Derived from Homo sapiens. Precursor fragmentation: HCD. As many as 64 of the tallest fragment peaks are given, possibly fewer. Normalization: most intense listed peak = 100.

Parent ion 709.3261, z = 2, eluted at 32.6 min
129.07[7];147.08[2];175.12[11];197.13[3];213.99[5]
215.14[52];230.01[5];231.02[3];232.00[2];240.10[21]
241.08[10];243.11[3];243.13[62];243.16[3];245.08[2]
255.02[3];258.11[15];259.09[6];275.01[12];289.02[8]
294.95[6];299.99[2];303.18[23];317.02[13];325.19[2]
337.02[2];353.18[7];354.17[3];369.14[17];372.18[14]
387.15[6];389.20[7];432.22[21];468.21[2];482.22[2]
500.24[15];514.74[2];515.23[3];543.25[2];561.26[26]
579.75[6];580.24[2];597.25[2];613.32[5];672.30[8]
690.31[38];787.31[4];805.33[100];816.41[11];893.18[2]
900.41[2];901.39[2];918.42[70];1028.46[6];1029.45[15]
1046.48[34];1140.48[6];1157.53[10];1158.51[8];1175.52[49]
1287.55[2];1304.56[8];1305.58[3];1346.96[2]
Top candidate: LEEQLDEEEGAR (0.99)
Calculated mass: 1416.6369 Da
Mass error: +0.5 ppm
Bond coverage: 10 of 11
Measured neutral mass: 1416.638 Da
Residues whose order the peaks leave open: G10-A11
Marked peaks: 129.07 = int(GA); 175.12 = y1; 215.14 = a2; 240.10 = int(EQ-H2O); 241.08 = int(EE-H2O); 243.13 = b2; 245.08 = int(DE); 258.11 = int(EQ); 259.09 = int(EE); 303.18 = y3; 354.17 = b3-H2O; 369.14 = int(EEQ-H2O); 372.18 = b3; 387.15 = int(EEQ); 432.22 = y4; 482.22 = b4-H2O; 500.24 = b4; 514.74 = y9-H2O++; 543.25 = y5-H2O; 561.26 = y5; 579.75 = y10-NH3++; 613.32 = b5; 672.30 = y6-H2O; 690.31 = y6; 805.33 = y7; 900.41 = y8-H2O; 901.39 = y8-NH3; 918.42 = y8; 1028.46 = y9-H2O; 1029.45 = y9-NH3; 1046.48 = y9; 1175.52 = y10; 1304.56 = y11